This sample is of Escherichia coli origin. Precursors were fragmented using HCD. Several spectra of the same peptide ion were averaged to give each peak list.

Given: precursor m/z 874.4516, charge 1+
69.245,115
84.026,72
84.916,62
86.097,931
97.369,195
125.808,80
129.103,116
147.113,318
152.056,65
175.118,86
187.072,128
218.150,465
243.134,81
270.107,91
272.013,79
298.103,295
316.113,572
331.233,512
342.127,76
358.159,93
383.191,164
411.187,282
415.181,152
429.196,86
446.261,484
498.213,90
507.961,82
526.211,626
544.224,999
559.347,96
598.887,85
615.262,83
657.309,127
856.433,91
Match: EGEIDIAK, probability 0.99
Theoretical neutral mass: 873.4444 Da
Share of listed intensity explained: 78%
Bond coverage: 6 of 7
Source protein: RNA polymerase sigma factor RpoD (rpoD, P00579)
Organism: Escherichia coli
Annotated peaks: 86.097: Imm-L/I, 129.103: y1-18, 147.113: y1, 187.072: b2, 218.150: y2, 243.134: int EI, 316.113: b3, 331.233: y3, 358.159: int EID, 411.187: b4-18, 415.181: int GEID, 429.196: b4, 446.261: y4, 526.211: b5-18, 544.224: b5, 559.347: y5, 657.309: b6, 856.433: precursor-18